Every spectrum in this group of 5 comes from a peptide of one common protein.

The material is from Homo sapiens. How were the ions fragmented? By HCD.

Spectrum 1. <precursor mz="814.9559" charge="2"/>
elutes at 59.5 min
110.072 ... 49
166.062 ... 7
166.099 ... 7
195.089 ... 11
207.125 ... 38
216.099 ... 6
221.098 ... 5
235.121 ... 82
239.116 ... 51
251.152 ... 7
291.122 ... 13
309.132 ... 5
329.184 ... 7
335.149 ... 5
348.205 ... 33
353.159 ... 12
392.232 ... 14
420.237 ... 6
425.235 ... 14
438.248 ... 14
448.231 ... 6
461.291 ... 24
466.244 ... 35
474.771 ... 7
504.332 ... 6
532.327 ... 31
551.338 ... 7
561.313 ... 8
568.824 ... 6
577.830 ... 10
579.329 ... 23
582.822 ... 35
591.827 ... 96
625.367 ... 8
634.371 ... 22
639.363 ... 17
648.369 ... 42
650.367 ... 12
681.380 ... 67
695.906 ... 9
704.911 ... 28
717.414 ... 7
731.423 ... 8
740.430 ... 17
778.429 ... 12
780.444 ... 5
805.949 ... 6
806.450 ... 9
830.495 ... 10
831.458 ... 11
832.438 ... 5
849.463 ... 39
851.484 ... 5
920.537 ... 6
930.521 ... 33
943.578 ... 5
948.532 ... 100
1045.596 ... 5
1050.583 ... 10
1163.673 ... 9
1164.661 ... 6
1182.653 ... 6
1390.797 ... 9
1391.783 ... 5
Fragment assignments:
| m/z | ion |
|---|---|
| 221.098 | y2+ |
| 681.380 | y6+ |
| 780.444 | y7+ |
| 851.484 | y8+ |
| 1050.583 | y10+ |
| 1163.673 | y11+ |
| 1390.797 | y13+ |
| 695.906 | y13++ |
| 239.116 | b2+ |
| 353.159 | b3+ |
| 466.244 | b4+ |
| 579.329 | b5+ |
| 650.367 | b6+ |
| 778.429 | b7+ |
| 849.463 | b8+ |
| 425.235 | b8++ |
| 948.532 | b9+ |
| 474.771 | b9++ |
| 1182.653 | b11+ |
| 591.827 | b11++ |
| 648.369 | b12++ |
| 704.911 | b13++ |
| 740.430 | b14++ |
| 335.149 | b3-H2O+ |
| 448.231 | b4-H2O+ |
| 561.313 | b5-H2O+ |
| 831.458 | b8-H2O+ |
| 832.438 | b8-NH3+ |
| 930.521 | b9-H2O+ |
| 582.822 | b11-H2O++ |
| 639.363 | b12-H2O++ |
| 1391.783 | b13-NH3+ |
| 731.423 | b14-H2O++ |
| 438.248 | a4+ |
| 920.537 | a9+ |
| 805.949 | parent-H2O++ |
| 806.450 | parent-NH3++ |
| 207.125 | internal PH-CO |
| 216.099 | internal TN |
| 235.121 | internal PH |
| 251.152 | internal HI |
| 329.184 | internal TNI |
| 348.205 | internal PHI |
| 461.291 | internal PHIL |
| 532.327 | internal PHILA |
| 110.072 | imm(H) |
Sequence: HTNIIAQAVPHILAM, very strong

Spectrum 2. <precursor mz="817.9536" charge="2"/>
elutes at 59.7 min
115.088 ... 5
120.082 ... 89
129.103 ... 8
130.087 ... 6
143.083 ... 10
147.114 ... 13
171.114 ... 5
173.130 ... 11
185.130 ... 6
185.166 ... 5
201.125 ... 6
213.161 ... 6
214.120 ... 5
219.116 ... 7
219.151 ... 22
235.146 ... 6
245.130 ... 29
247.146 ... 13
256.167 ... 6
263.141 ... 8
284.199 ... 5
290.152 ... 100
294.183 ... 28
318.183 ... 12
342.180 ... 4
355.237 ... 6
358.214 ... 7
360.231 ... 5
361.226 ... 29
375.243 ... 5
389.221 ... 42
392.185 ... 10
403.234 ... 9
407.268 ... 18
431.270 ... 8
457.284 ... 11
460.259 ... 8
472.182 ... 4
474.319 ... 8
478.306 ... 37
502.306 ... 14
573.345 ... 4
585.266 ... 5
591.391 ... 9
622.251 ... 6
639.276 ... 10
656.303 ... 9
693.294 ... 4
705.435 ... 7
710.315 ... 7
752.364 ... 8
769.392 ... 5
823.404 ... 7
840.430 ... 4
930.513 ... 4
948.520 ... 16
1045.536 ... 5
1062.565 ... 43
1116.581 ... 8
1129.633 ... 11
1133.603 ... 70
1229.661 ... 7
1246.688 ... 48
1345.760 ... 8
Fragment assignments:
| m/z | ion |
|---|---|
| 147.114 | y1+ |
| 294.183 | y2+ |
| 407.268 | y3+ |
| 478.306 | y4+ |
| 591.391 | y5+ |
| 705.435 | y6+ |
| 948.520 | y8+ |
| 1062.565 | y9+ |
| 1133.603 | y10+ |
| 1246.688 | y11+ |
| 1345.760 | y12+ |
| 143.083 | b2+ |
| 290.152 | b3+ |
| 389.221 | b4+ |
| 502.306 | b5+ |
| 573.345 | b6+ |
| 129.103 | y1-H2O+ |
| 130.087 | y1-NH3+ |
| 930.513 | y8-H2O+ |
| 1045.536 | y9-NH3+ |
| 1116.581 | y10-NH3+ |
| 1229.661 | y11-NH3+ |
| 115.088 | a2+ |
| 361.226 | a4+ |
| 185.130 | internal LA |
| 185.166 | internal VL-CO |
| 213.161 | internal VL |
| 219.116 | internal AF |
| 219.151 | internal FV-CO |
| 247.146 | internal FV |
| 284.199 | internal VLA |
| 318.183 | internal AFV |
| 342.180 | internal NNI |
| 360.231 | internal FVL |
| 431.270 | internal AFVL |
| 472.182 | internal NENN |
| 120.082 | imm(F) |
Sequence: AAFVLANENNIALFK, very strong

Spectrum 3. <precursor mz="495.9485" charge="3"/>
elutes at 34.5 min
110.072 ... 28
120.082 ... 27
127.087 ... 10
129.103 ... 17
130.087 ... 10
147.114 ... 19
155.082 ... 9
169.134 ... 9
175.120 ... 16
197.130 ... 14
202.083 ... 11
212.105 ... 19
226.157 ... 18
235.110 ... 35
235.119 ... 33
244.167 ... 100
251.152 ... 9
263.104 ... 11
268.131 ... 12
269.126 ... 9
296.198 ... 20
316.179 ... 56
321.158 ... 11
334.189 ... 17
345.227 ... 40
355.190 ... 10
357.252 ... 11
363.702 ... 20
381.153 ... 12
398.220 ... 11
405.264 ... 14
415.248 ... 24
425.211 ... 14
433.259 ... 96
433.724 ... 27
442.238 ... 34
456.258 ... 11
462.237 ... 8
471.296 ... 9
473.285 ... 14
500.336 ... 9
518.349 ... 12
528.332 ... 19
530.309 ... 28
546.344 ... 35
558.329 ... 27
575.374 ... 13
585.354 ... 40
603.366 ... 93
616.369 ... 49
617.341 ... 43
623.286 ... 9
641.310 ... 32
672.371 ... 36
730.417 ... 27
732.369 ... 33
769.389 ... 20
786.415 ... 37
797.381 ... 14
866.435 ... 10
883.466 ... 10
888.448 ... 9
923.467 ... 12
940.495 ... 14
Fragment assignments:
| m/z | ion |
|---|---|
| 147.114 | y1+ |
| 244.167 | y2+ |
| 357.252 | y3+ |
| 471.296 | y4+ |
| 558.329 | y5+ |
| 672.371 | y6+ |
| 786.415 | y7+ |
| 883.466 | y8+ |
| 442.238 | y8++ |
| 940.495 | y9+ |
| 235.119 | b2+ |
| 334.189 | b3+ |
| 433.259 | b4+ |
| 546.344 | b5+ |
| 603.366 | b6+ |
| 129.103 | y1-H2O+ |
| 130.087 | y1-NH3+ |
| 226.157 | y2-H2O+ |
| 769.389 | y7-NH3+ |
| 866.435 | y8-NH3+ |
| 433.724 | y8-NH3++ |
| 923.467 | y9-NH3+ |
| 462.237 | y9-NH3++ |
| 316.179 | b3-H2O+ |
| 415.248 | b4-H2O+ |
| 528.332 | b5-H2O+ |
| 585.354 | b6-H2O+ |
| 405.264 | a4+ |
| 518.349 | a5+ |
| 575.374 | a6+ |
| 127.087 | internal GP-CO |
| 155.082 | internal GP |
| 169.134 | internal PV-CO |
| 197.130 | internal PV |
| 202.083 | internal NS |
| 212.105 | internal PN |
| 269.126 | internal GPN |
| 296.198 | internal PVV |
| 110.072 | imm(H) |
Sequence: HPVVIGPNNSNLPK, very strong

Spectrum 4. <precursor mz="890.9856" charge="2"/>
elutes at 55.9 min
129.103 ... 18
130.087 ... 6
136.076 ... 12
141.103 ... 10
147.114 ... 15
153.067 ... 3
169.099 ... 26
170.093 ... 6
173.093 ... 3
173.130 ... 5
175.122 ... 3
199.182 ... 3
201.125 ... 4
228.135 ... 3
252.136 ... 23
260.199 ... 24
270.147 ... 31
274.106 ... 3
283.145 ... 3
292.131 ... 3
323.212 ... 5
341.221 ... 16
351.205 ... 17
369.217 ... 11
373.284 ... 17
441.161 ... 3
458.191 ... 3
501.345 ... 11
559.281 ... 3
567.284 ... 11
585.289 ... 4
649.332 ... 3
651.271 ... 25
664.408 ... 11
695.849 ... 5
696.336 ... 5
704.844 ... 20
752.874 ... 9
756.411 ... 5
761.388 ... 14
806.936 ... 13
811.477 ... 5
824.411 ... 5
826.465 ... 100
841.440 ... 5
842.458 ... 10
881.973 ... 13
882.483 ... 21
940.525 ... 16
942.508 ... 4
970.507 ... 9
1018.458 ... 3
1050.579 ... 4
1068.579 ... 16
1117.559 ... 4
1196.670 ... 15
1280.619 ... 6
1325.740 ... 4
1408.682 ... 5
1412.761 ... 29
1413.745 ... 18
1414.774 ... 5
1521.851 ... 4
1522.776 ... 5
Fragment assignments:
| m/z | ion |
|---|---|
| 147.114 | y1+ |
| 260.199 | y2+ |
| 373.284 | y3+ |
| 501.345 | y4+ |
| 664.408 | y5+ |
| 811.477 | y6+ |
| 940.525 | y7+ |
| 1068.579 | y8+ |
| 1196.670 | y9+ |
| 1412.761 | y11+ |
| 756.411 | y12++ |
| 806.936 | y13++ |
| 842.458 | y14++ |
| 169.099 | b2+ |
| 270.147 | b3+ |
| 369.217 | b4+ |
| 585.289 | b6+ |
| 841.440 | b8+ |
| 1117.559 | b10+ |
| 559.281 | b10++ |
| 1280.619 | b11+ |
| 1408.682 | b12+ |
| 704.844 | b12++ |
| 761.388 | b13++ |
| 129.103 | y1-H2O+ |
| 130.087 | y1-NH3+ |
| 1050.579 | y8-H2O+ |
| 252.136 | b3-H2O+ |
| 351.205 | b4-H2O+ |
| 567.284 | b6-H2O+ |
| 824.411 | b8-NH3+ |
| 695.849 | b12-H2O++ |
| 696.336 | b12-NH3++ |
| 752.874 | b13-NH3++ |
| 141.103 | a2+ |
| 341.221 | a4+ |
| 881.973 | parent-H2O++ |
| 173.093 | internal AT |
| 173.130 | internal TV-CO |
| 201.125 | internal TV |
| 292.131 | internal YQ |
| 136.076 | imm(Y) |
| 882.483 | parent-H2O++ isotope |
Sequence: PATVSEKQEFYQLLK, very strong

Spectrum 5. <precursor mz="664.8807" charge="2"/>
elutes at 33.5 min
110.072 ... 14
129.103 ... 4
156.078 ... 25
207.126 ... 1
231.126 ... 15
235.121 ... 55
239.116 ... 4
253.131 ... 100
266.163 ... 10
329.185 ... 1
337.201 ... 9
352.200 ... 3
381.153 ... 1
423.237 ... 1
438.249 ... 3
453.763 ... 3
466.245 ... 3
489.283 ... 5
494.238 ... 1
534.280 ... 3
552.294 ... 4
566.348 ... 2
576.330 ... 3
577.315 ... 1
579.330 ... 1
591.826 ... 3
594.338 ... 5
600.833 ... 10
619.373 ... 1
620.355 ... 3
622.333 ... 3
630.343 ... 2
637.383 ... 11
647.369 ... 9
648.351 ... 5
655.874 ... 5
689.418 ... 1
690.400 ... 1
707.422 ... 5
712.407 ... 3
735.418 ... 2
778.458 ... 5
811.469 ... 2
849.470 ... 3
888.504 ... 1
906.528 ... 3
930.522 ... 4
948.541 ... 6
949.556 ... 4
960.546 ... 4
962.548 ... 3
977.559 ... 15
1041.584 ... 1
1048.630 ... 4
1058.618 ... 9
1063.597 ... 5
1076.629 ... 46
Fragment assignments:
| m/z | ion |
|---|---|
| 156.078 | y1+ |
| 253.131 | y2+ |
| 352.200 | y3+ |
| 423.237 | y4+ |
| 622.333 | y6+ |
| 735.418 | y7+ |
| 962.548 | y9+ |
| 1063.597 | y10+ |
| 600.833 | y11++ |
| 266.163 | b2+ |
| 594.338 | b5+ |
| 707.422 | b6+ |
| 778.458 | b7+ |
| 906.528 | b8+ |
| 453.763 | b8++ |
| 977.559 | b9+ |
| 489.283 | b9++ |
| 1076.629 | b10+ |
| 235.121 | y2-H2O+ |
| 591.826 | y11-H2O++ |
| 576.330 | b5-H2O+ |
| 577.315 | b5-NH3+ |
| 689.418 | b6-H2O+ |
| 690.400 | b6-NH3+ |
| 888.504 | b8-H2O+ |
| 1058.618 | b10-H2O+ |
| 566.348 | a5+ |
| 1048.630 | a10+ |
| 655.874 | parent-H2O++ |
| 239.116 | internal HT |
| 329.185 | internal TNI |
| 466.245 | internal HTNI |
| 110.072 | imm(H) |
Sequence: KHTNIIAQAVPH, very strong

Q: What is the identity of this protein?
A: Ran-binding protein 6 (RANBP6, O60518).

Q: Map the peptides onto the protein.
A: PATVSEKQEFYQLLK (10-24), AAFVLANENNIALFK (206-220), KHTNIIAQAVPH (304-315), HTNIIAQAVPHILAM (305-319), HPVVIGPNNSNLPK (1032-1045).

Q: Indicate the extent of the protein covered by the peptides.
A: The peptides cover 60 of the 1105 residues, i.e. 5%.